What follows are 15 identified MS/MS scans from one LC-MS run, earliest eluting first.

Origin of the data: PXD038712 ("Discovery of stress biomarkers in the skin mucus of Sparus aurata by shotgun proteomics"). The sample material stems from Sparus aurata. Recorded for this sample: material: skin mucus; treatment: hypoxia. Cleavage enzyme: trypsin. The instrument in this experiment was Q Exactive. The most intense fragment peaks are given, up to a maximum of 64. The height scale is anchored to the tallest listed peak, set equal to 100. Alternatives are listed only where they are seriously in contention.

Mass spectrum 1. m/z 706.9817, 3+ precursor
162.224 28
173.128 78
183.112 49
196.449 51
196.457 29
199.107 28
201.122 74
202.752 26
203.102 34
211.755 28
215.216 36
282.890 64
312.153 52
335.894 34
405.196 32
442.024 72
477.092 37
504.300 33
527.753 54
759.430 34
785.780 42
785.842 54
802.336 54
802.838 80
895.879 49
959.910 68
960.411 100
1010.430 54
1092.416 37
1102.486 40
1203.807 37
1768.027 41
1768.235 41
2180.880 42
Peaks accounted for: 405.196 y3; 203.102 y3(2+); 802.336 y14(2+); 959.910 y17(2+); 1010.430 y18(2+); 201.122 b2; 183.112 b2-18; 312.153 b3-18; 173.128 a2; 802.838 y14(2+) isotope; 960.411 y17(2+) isotope
Best candidate: VTESVAEGEDKETDSHEEK
Match confidence: 0.90
Mods: none; Chemical formula: C85H135N23O40; Theoretical neutral mass: 2117.9237 Da; Error: -0.2 ppm; Backbone bonds with an ion: 4 of 18; Source protein: Formin binding protein 4 (FNBP4, A0A671TXS0)

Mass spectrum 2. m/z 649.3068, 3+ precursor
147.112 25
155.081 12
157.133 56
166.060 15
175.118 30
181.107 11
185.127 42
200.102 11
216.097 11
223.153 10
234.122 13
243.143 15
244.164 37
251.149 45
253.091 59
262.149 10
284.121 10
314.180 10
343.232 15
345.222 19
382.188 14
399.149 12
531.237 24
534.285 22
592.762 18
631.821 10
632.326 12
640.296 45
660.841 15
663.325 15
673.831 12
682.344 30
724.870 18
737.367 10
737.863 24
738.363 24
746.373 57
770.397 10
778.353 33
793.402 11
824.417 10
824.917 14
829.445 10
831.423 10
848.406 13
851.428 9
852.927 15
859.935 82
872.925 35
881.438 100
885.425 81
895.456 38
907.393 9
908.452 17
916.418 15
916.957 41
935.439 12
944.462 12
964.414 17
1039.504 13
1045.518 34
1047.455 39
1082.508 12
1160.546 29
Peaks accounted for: 147.112 y1; 534.285 y6; 663.325 y7; 778.353 y8; 907.393 y9; 964.414 y10; 531.237 y11(2+); 770.397 b6; 885.425 b7; 1039.504 b9
Best candidate: ILREEEDPGEDEGSATAK
Match confidence: 0.90
Mods: none; Chemical formula: C79H128N22O35; Theoretical neutral mass: 1944.8912 Da; Error: +3.8 ppm; Backbone bonds with an ion: 8 of 17; Source protein: NCK interacting protein with SH3 domain (NCKIPSD, A0A671YPU9)

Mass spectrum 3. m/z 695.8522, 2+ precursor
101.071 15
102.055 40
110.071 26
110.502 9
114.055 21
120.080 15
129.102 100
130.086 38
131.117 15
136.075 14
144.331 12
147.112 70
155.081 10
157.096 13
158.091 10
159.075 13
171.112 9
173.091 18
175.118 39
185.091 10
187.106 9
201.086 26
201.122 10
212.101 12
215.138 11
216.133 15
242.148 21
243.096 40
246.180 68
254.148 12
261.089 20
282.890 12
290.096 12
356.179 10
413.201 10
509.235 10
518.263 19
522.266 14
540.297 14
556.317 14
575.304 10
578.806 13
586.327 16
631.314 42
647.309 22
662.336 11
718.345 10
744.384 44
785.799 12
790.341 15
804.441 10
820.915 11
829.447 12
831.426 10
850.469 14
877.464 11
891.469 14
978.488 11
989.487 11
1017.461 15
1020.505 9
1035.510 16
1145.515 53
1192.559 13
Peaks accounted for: 147.112 y1; 246.180 y2; 744.384 y7; 978.488 y9; 1035.510 y10; 518.263 y10(2+); 114.055 b1; 243.096 b2; 356.179 b3; 413.201 b4; 647.309 b6; 1145.515 b11; 129.102 y1-18; 130.086 y1-17; 102.055 E immonium; 110.071 H immonium
Best candidate: (ac)-AELGPHPNTADVK
Match confidence: 0.99
Mods: acetylation on the N-terminus; Chemical formula: C60H95N17O21; Theoretical neutral mass: 1389.6888 Da; Error: +0.7 ppm; Backbone bonds with an ion: 7 of 12; Source protein: Torsin-1A-interacting protein 1/2 AAA+ activator domain-containing protein (tor1aip2, A0A671VAL9)

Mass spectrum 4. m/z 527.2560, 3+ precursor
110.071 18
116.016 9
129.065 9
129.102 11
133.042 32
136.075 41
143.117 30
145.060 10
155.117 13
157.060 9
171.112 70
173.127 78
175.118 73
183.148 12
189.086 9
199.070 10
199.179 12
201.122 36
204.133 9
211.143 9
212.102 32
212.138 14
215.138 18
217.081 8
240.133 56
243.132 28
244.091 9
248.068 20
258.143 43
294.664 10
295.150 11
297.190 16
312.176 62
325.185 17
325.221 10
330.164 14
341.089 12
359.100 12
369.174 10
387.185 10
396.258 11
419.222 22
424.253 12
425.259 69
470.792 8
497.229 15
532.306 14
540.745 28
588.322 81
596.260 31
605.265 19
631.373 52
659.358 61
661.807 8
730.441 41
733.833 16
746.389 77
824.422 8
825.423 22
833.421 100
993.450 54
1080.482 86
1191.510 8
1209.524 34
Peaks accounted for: 175.118 y1; 312.176 y2; 425.259 y3; 588.322 y4; 294.664 y4(2+); 659.358 y5; 746.389 y6; 833.421 y7; 993.450 y8; 497.229 y8(2+); 1080.482 y9; 540.745 y9(2+); 1209.524 y10; 605.265 y10(2+); 661.807 y11(2+); 733.833 y13(2+); 171.112 b2; 258.143 b3; 295.150 y2-17; 1191.510 y10-18; 596.260 y10-18(2+); 240.133 b3-18; 143.117 a2; 145.060 int GS; 173.127 int SL-28; 189.086 int ES-28; 199.070 int ES-18; 201.122 int SL; 215.138 int LE-28; 217.081 int ES; 243.132 int LE; 248.068 int SC(cam); 330.164 int SLE; 387.185 int GSLE; 110.071 H immonium; 133.042 C(cam) immonium; 136.075 Y immonium
Best candidate: LGSLESC(cam)SSAYLHR
Match confidence: 0.99
Mods: carbamidomethylation on C7; Chemical formula: C66H106N20O23S; Theoretical neutral mass: 1578.7460 Da; Error: +0.1 ppm; Backbone bonds with an ion: 13 of 13; Source protein: Desmoplakin b (LOC115591463, A0A671W225)
Apparently also in the isolation window: GGPLVVISQGK/2 at m/z 527.82, with 204.133 y2; 212.102 b3; 325.185 b4; 419.222 y4; 424.253 b5; 532.306 y5; 631.373 y6; 730.441 y7

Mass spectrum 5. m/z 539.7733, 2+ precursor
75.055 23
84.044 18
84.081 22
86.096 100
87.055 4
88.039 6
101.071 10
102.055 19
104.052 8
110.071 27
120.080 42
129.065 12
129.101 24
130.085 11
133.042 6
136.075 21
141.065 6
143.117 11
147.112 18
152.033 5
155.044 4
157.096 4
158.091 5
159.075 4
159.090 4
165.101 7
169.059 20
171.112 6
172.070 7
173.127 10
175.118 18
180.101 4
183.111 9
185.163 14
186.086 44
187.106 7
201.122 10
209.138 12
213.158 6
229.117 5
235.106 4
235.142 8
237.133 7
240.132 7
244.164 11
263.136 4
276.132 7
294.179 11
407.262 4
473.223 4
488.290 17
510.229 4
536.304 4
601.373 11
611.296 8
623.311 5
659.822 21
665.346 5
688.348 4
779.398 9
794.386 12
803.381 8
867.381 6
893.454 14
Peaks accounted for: 147.112 y1; 294.179 y2; 407.262 y3; 536.304 y4; 665.346 y5; 794.386 y6; 893.454 y7; 186.086 b2; 129.101 y1-18; 130.085 y1-17; 169.059 b2-17; 158.091 a2; 84.044 E-18 immonium; 84.081 K-17 immonium; 86.096 L/I immonium; 101.071 Q immonium; 102.055 E immonium; 120.080 F immonium
Best candidate: GQVEEELFK
Match confidence: 0.99
Mods: none; Chemical formula: C48H75N11O17; Theoretical neutral mass: 1077.5342 Da; Error: -2.0 ppm; Backbone bonds with an ion: 7 of 8; Source protein: Plectin b (LOC115567390, A0A671WSJ2)

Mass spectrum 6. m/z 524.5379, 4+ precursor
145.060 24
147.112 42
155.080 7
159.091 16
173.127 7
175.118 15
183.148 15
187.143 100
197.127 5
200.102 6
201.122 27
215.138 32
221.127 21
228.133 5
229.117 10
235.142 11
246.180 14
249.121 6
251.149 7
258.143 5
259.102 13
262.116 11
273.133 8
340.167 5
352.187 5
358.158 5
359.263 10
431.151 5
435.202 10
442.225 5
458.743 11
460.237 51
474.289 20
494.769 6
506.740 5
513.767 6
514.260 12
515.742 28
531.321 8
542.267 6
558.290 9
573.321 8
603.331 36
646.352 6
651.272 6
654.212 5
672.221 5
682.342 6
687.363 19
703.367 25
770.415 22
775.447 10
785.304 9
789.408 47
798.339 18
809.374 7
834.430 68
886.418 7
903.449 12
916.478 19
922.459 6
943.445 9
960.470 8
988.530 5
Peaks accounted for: 147.112 y1; 531.321 y4; 646.352 y5; 703.367 y6; 352.187 y6(2+); 916.478 y9; 458.743 y9(2+); 558.290 y11(2+); 770.415 b7; 513.767 y10-18(2+); 514.260 y10-17(2+); 235.142 a2
Best candidate: YVIHTVGPIAQGGVGDVERK
Match confidence: 0.90
Mods: none; Chemical formula: C93H151N27O28; Theoretical neutral mass: 2094.1222 Da; Error: +0.1 ppm; Backbone bonds with an ion: 7 of 19; Source protein: Mono-ADP ribosylhydrolase 1 (MACROD1, A0A671X5Q7)
Apparently also in the isolation window: SGNWEDLVK/2 at m/z 524.26, with 145.060 b2; 246.180 y2; 259.102 b3; 359.263 y3; 474.289 y4; 603.331 y5; 789.408 y6; 903.449 y7; 960.470 y8

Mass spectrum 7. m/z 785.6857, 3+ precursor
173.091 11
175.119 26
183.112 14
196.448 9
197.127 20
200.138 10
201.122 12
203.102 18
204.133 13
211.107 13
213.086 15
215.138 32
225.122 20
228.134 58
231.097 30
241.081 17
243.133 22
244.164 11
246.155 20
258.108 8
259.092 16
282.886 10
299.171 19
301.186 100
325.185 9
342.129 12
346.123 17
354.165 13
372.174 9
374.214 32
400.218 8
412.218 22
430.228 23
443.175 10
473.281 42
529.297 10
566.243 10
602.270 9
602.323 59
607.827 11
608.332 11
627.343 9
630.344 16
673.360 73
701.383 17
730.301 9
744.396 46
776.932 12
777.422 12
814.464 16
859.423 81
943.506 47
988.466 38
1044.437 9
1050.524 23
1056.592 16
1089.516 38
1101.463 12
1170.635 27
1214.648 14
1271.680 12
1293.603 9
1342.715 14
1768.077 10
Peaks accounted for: 175.119 y1; 246.155 y2; 374.214 y3; 473.281 y4; 602.323 y5; 673.360 y6; 744.396 y7; 859.423 y8; 988.466 y9; 1089.516 y10; 1293.603 y12; 243.133 b2; 372.174 b3; 602.270 b5; 225.122 b2-18; 354.165 b3-18; 1044.437 b9-18; 1101.463 b10-18; 215.138 a2; 200.138 int VQ-28; 203.102 int ET-28; 213.086 int ET-18; 228.134 int VQ; 231.097 int ET; 241.081 int EE-18; 258.108 int DAA; 259.092 int EE; 299.171 int VQA; 346.123 int TED
Best candidate: ELEETETETGFTEDAAEVQAR
Match confidence: 0.99
Mods: none; Chemical formula: C97H151N25O43; Theoretical neutral mass: 2354.0398 Da; Error: -1.9 ppm; Backbone bonds with an ion: 14 of 20; Source protein: Cell division cycle 5-like protein (CDC5L, A0A671VPG4)

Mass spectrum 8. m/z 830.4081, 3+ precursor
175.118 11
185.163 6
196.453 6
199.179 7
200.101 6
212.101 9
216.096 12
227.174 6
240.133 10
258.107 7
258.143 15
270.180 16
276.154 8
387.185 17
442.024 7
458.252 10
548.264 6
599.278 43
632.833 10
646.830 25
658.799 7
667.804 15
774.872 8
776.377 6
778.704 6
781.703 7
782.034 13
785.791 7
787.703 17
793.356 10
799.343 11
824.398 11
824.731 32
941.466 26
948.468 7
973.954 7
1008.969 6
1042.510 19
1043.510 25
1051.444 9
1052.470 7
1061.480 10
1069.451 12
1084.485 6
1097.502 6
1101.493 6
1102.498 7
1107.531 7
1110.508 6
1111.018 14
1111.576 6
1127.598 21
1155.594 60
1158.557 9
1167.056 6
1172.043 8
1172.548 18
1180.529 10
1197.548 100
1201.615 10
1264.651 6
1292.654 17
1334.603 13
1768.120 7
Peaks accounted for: 276.154 y2; 1197.548 y9; 599.278 y9(2+); 1334.603 y10; 667.804 y10(2+); 774.872 y12(2+); 1110.508 y18(2+); 1167.056 y19(2+); 270.180 b3; 941.466 b9; 1042.510 b10; 1155.594 b11; 1292.654 b12; 646.830 b12(2+); 1107.531 b19(2+); 1172.043 b20(2+); 258.143 y2-18; 387.185 y3-18; 1180.529 y9-17; 658.799 y10-18(2+); 1052.470 y17-17(2+); 1127.598 a11; 1264.651 a12; 824.398 precursor-18(3+); 824.731 precursor-17(3+); 212.101 int PN; 793.356 int PNYRFD; 1043.510 b10 isotope; 1111.018 y18(2+) isotope; 1172.548 b20(2+) isotope
Best candidate: GVLVGERDDTIHPNYRFDEEK
Match confidence: 0.90
Mods: none; Chemical formula: C108H165N31O37; Theoretical neutral mass: 2488.1983 Da; Error: +1.7 ppm; Backbone bonds with an ion: 8 of 20; Source protein: Calpastatin (cast, A0A671UB59)

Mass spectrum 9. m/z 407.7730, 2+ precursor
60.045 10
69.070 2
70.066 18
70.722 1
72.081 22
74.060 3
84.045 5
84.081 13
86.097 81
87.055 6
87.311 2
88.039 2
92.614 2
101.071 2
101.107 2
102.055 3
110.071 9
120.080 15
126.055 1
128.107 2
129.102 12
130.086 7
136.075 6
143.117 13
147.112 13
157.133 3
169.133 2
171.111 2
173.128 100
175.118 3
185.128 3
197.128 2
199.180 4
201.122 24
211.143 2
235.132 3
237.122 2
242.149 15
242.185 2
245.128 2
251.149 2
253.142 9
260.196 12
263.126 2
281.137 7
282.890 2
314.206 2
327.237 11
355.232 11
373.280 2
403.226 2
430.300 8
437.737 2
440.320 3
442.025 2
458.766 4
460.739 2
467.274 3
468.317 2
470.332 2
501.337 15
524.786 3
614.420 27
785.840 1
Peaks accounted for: 147.112 y1; 260.196 y2; 373.280 y3; 430.300 y4; 501.337 y5; 614.420 y6; 201.122 b2; 314.206 b3; 129.102 y1-18; 130.086 y1-17; 242.185 y2-18; 60.045 a1; 173.128 a2; 143.117 int GL-28; 157.133 int LA-28; 171.111 int GL; 185.128 int LA; 242.149 int LAG; 355.232 int LLAG; 84.081 K-17 immonium; 86.097 L/I immonium; 101.107 K immonium
Best candidate: SLLAGLLK
Match confidence: 0.99
Mods: none; Chemical formula: C38H71N9O10; Theoretical neutral mass: 813.5324 Da; Error: -1.2 ppm; Backbone bonds with an ion: 6 of 7; Source protein: non-specific serine/threonine protein kinase (LOC115594431, A0A671TRU6)

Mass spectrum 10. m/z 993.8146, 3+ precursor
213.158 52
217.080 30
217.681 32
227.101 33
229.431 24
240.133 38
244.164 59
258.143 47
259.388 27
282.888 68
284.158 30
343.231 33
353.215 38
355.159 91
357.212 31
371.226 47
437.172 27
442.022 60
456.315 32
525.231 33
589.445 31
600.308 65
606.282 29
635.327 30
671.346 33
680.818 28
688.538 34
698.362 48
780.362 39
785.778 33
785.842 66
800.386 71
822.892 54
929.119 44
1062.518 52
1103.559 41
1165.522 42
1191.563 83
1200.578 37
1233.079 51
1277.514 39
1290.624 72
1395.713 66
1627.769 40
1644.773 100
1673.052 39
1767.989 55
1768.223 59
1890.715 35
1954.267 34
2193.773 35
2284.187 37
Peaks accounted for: 600.308 y6; 671.346 y7; 800.386 y8; 1062.518 y10; 1191.563 y11; 1290.624 y12; 1644.773 y15; 822.892 y15(2+); 213.158 b2; 357.212 b4; 1627.769 y15-17; 1165.522 y21-17(2+); 240.133 int GSL-18; 258.143 int GSL; 355.159 int PEQ
Best candidate: LVGSLYQEANIM(ox)PEQVEYVEAHGTGTK
Match confidence: 0.90
Mods: oxidation on M12; Chemical formula: C130H203N33O45S; Theoretical neutral mass: 2978.4332 Da; Error: -3.8 ppm; Backbone bonds with an ion: 9 of 26; Source protein: Fatty acid synthase (FASN, A0A671VFH0)

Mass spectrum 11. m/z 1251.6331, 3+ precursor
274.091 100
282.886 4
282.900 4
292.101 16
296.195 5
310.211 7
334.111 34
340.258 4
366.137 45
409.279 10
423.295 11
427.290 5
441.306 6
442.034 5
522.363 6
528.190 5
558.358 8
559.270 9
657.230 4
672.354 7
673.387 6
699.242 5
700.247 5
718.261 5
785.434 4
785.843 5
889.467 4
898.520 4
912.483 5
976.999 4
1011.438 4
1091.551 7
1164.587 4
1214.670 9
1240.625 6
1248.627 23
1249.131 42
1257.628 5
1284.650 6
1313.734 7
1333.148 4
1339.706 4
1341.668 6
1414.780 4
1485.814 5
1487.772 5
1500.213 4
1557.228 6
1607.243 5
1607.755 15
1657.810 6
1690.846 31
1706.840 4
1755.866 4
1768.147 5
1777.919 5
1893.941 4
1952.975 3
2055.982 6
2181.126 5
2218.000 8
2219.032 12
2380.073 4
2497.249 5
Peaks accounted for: 558.358 y5; 673.387 y6; 1214.670 y11; 1313.734 y12; 1414.780 y13; 1485.814 y14; 1777.919 y16; 889.467 y16(2+); 1164.587 y21(2+); 1248.627 y23(2+); 1607.243 y30(2+); 340.258 b3; 441.306 b4; 1257.628 b12; 423.295 b4-18; 522.363 b5-18; 427.290 int ILTV; 1249.131 y23(2+) isotope; 1607.755 y30(2+) isotope
Best candidate: IILTVTDSNDNAPAFTQSSYEATVAENKVDAQIVK
Match confidence: 0.90
Mods: none; Chemical formula: C163H262N42O59; Theoretical neutral mass: 3751.8792 Da; Error: -0.5 ppm; Backbone bonds with an ion: 12 of 34; Source protein: Cadherin-1 (CDH1, A0A0E3DBY0)

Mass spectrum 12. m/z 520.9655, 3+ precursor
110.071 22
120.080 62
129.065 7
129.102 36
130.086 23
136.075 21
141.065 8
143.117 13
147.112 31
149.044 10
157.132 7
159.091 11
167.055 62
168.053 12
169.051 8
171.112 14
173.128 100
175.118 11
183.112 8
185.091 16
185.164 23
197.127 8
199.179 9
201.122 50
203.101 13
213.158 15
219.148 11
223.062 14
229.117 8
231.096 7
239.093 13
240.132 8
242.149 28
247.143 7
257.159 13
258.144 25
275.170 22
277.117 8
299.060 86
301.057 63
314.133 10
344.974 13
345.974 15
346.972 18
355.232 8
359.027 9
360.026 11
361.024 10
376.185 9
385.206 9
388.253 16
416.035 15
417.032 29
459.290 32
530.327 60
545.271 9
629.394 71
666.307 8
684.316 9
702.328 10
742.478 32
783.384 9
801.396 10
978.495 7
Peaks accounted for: 147.112 y1; 275.170 y2; 388.253 y3; 459.290 y4; 530.327 y5; 629.394 y6; 742.478 y7; 201.122 b2; 129.102 y1-18; 130.086 y1-17; 257.159 y2-18; 258.144 y2-17; 183.112 b2-18; 385.206 b4-18; 702.328 b7-18; 801.396 b8-18; 173.128 a2; 242.149 int VAA; 355.232 int IVAA
Best candidate: SLTTETSVIVAALQK
Match confidence: 0.99
Mods: none; Chemical formula: C68H121N17O24; Theoretical neutral mass: 1559.8770 Da; Error: -1.5 ppm; Backbone bonds with an ion: 8 of 14; Source protein: Small RNA binding exonuclease protection factor La (SSB, A0A671YSQ5)

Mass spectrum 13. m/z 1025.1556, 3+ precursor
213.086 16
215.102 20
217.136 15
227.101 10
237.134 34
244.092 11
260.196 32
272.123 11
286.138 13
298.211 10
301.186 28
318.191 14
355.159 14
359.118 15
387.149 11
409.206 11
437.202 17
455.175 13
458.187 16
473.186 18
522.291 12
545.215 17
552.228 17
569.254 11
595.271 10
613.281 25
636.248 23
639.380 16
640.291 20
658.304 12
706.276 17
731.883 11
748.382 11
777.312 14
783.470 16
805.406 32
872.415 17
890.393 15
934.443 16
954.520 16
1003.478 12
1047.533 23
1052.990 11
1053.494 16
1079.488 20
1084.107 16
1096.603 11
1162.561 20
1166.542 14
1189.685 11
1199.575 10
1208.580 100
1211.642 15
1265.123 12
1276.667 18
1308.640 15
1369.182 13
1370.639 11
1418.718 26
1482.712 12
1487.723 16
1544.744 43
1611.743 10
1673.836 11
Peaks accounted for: 260.196 y2; 522.291 y4; 748.382 y6; 805.406 y7; 934.443 y8; 1047.533 y9; 1162.561 y10; 1487.723 y13; 1544.744 y14; 1052.990 y19(2+); 1208.580 y22(2+); 1265.123 y23(2+); 1308.640 y24(2+); 272.123 b3; 387.149 b4; 458.187 b5; 545.215 b6; 658.304 b7; 1199.575 y22-18(2+); 640.291 b7-18; 286.138 int VDA; 613.281 int PTIEGD; 1053.494 y19(2+) isotope
Best candidate: GDVDASLPTIEGDMKGPEVDIEGPEFDIK
Match confidence: 0.99
Mods: none; Chemical formula: C133H209N31O50S; Theoretical neutral mass: 3072.4485 Da; Error: -1.2 ppm; Backbone bonds with an ion: 15 of 28; Source protein: AHNAK nucleoprotein (AHNAK, A0A671VWS5)
Apparently also in the isolation window: VVVLESRPTDNPTALSNLYILAGHENSY/3 at m/z 1024.86, with 298.211 b3; 706.276 y6; 777.312 y7; 783.470 b7; 890.393 y8; 1003.478 y9; 1096.603 b10; 1166.542 y10

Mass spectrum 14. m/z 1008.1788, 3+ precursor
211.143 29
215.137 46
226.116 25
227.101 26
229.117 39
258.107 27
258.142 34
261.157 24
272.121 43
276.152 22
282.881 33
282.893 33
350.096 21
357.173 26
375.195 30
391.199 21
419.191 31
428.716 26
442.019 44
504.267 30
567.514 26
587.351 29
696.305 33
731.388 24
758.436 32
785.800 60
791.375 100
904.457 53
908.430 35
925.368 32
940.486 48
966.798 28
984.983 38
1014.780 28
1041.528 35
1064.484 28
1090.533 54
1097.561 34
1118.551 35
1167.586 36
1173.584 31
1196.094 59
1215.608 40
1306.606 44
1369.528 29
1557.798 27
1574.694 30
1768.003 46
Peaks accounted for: 276.152 y2; 504.267 y4; 791.375 y7; 904.457 y8; 1090.533 y9; 1306.606 y11; 908.430 b8; 1118.551 b10; 258.142 y2-18; 357.173 int DLQ
Best candidate: LSYSTDLQPLLSDLGLSEWLADTDLEK
Match confidence: 0.90
Mods: none; Chemical formula: C135H212N30O48; Theoretical neutral mass: 3021.5070 Da; Error: +2.5 ppm; Backbone bonds with an ion: 8 of 26; Source protein: Serpin domain-containing protein (serpinf1, A0A671VCP1)

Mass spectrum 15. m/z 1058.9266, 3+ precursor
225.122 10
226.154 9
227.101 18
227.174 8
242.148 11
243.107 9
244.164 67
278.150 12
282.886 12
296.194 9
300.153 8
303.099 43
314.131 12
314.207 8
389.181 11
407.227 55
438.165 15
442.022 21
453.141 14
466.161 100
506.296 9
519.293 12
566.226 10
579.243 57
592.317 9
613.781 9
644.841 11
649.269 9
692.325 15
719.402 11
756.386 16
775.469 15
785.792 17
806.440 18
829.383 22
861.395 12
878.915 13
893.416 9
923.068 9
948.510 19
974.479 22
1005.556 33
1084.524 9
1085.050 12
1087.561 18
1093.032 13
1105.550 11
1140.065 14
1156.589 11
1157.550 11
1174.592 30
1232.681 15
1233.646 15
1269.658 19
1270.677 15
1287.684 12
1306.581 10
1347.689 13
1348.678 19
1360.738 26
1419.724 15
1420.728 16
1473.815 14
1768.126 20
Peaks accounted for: 244.164 y2; 407.227 y3; 506.296 y4; 775.469 y7; 1005.556 y9; 1232.681 y11; 1360.738 y12; 1473.815 y13; 314.207 b3; 1174.592 b11; 1287.684 b12; 226.154 y2-18; 296.194 b3-18; 756.386 b7-18; 1156.589 b11-18; 1269.658 b12-18; 300.153 int ADI; 314.131 int PES
Best candidate: ISLPESFLTADIILSTLQNITEGLVVYPK
Match confidence: 0.90
Mods: none; Chemical formula: C147H240N32O45; Theoretical neutral mass: 3173.7475 Da; Error: +3.3 ppm; Backbone bonds with an ion: 11 of 28; Source protein: Adenylosuccinate lyase (ADSL, A0A671WJR6)